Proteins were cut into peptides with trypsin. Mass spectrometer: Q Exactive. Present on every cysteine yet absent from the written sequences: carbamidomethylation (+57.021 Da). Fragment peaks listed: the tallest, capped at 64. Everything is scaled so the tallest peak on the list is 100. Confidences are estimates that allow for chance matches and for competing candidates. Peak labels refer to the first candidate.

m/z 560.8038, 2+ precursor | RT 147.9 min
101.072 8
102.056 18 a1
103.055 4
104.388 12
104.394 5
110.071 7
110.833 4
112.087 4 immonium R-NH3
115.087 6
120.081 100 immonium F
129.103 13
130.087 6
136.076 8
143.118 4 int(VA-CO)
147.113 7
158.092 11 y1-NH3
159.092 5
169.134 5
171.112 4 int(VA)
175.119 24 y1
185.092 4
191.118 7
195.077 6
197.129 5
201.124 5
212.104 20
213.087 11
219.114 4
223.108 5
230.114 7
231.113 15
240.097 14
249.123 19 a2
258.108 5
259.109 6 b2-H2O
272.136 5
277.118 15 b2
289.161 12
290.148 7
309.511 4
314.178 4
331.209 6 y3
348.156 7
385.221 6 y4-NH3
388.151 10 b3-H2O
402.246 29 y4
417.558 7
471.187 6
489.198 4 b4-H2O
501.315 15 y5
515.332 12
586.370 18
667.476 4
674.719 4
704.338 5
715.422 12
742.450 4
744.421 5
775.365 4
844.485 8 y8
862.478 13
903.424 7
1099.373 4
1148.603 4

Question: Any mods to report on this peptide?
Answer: Negative.

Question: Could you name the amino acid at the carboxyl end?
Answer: Residue: arginine (R).

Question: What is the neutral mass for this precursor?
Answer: From (m/z − 1.00728) × 2 we get 1119.593 Da.

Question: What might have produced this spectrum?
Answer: EFETLVAGVR (0.99)

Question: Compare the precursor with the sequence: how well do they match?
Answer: The theoretical m/z is 560.8035, which gives an error of +0.6 ppm.